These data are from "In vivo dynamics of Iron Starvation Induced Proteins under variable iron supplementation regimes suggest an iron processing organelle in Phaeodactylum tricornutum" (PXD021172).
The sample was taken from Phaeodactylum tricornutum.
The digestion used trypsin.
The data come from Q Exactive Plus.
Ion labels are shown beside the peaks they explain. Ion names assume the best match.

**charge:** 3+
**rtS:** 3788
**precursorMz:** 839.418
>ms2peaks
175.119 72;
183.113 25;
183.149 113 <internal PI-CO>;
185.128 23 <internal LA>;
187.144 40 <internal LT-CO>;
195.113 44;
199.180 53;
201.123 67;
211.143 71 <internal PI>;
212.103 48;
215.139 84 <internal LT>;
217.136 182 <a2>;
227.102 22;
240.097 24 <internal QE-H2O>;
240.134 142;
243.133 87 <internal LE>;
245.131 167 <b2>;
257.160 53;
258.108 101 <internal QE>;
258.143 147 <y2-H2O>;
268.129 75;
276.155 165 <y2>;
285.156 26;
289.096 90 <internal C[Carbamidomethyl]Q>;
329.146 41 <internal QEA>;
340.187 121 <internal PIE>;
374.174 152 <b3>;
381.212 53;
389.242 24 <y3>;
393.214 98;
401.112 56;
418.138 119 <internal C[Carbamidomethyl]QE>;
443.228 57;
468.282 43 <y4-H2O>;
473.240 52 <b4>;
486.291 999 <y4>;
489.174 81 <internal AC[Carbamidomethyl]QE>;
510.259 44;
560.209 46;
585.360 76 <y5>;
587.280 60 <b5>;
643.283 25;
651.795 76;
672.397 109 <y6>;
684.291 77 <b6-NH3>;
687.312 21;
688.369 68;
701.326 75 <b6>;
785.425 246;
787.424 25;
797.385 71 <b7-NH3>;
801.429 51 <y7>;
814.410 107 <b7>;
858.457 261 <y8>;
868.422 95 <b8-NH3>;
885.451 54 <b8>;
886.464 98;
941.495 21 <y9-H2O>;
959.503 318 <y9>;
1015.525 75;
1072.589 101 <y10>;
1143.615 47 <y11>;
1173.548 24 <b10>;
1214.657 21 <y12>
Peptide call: MLEVNNLAC[Carbamidomethyl]QEAALTGESVPIEK
Est. probability: 0.99
Molecular formula: C106H178N28O38S2
Share of listed intensity explained: 74%
Bonds covered: 19 of 22
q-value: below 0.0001
Protein match: Cation-transporting P-type ATPase N-terminal domain-containing protein (PHATRDRAFT_23629, B7GCD8)
Protein positions: 184-206
Organism: Phaeodactylum tricornutum
Observed mass: 2515.232 Da